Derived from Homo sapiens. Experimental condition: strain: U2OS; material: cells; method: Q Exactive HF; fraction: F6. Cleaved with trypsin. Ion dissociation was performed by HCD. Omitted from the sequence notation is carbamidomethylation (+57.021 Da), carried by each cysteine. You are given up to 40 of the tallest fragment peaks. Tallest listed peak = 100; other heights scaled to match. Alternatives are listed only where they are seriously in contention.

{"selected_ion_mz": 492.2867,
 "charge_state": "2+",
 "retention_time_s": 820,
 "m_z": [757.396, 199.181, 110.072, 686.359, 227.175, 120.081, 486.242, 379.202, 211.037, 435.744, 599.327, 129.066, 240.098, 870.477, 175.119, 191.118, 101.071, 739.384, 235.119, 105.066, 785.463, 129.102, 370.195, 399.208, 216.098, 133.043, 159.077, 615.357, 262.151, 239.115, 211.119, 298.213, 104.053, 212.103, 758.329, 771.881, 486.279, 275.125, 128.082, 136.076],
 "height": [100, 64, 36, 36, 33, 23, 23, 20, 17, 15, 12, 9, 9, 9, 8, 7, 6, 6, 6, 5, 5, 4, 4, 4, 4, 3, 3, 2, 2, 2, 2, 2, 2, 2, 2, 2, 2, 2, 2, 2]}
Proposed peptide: LLASLSHSR
Certainty: 0.99
Mass error: +2.9 ppm; Intensity explained: 76%; Cleavages seen: 8 of 8; From protein: Protein Jade-3 (JADE3, Q92613); Residues: 605-613; Stretches of unproven order: none
Labelled peaks: 110.07 -> imm. H; 159.08 -> int(AS); 175.12 -> y1; 199.18 -> a2; 227.18 -> b2; 262.15 -> y2; 298.21 -> b3; 370.20 -> y7-H2O^2; 379.20 -> y7^2; 399.21 -> y3; 435.74 -> y8^2; 486.24 -> y4; 599.33 -> y5; 686.36 -> y6; 739.38 -> y7-H2O; 757.40 -> y7; 870.48 -> y8